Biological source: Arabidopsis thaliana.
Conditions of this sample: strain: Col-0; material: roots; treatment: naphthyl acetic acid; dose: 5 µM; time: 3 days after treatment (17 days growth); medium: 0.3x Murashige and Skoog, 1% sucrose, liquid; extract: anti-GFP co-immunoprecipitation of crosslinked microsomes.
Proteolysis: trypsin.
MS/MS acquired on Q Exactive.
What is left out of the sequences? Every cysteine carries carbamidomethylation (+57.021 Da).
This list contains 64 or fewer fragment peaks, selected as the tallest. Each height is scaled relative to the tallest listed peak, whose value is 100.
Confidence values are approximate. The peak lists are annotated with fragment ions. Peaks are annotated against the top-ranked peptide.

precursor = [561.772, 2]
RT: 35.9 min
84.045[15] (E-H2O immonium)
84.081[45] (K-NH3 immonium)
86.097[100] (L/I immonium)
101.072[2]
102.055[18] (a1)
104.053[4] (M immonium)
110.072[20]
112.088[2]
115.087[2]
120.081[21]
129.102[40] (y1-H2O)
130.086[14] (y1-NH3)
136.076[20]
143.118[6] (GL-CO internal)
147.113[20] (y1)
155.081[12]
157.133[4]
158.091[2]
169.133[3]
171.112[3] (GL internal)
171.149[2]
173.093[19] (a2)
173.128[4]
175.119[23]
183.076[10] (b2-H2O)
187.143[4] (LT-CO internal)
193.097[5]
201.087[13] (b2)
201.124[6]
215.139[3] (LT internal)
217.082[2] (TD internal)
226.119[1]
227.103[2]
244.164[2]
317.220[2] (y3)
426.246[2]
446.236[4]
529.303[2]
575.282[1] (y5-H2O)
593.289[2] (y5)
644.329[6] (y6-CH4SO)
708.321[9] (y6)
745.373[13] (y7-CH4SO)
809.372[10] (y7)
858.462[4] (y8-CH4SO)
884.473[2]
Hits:
1. EALTDEM(ox)GLK | 99%
Calculated mass: 1121.5274 Da
Share of listed intensity explained: 71%
Bonds covered: 6 of 9
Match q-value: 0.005
Taxon: Arabidopsis thaliana
Observed mass: 1121.529 Da